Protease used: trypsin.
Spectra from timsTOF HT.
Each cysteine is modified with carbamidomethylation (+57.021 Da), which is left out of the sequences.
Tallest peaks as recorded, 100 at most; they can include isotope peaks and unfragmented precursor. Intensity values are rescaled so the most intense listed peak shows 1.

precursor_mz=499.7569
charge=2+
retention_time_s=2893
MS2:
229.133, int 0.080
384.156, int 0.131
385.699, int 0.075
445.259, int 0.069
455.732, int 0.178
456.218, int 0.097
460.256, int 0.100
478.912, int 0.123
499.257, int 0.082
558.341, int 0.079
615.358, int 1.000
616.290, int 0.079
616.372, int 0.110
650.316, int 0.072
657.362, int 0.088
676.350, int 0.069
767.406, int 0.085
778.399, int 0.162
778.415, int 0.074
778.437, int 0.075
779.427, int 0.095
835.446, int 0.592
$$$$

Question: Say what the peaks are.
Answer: 445.26 -> y4, 558.34 -> y5 +L, 615.36 -> y6 +G, 778.42 -> y7 +Y, 835.45 -> y8 +G, 384.16 -> b3 +YGY

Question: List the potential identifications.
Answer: YGYGLNVGR - 0.99

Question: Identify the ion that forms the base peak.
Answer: The peak at m/z 615.358 is assigned to y6, which represents the last 6 residues (GLNVGR), charge 1+.

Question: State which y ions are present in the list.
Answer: y4, y5, y6, y7 and y8.

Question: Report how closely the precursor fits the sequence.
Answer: Calculation gives m/z 499.7563, hence an error of +1.1 ppm.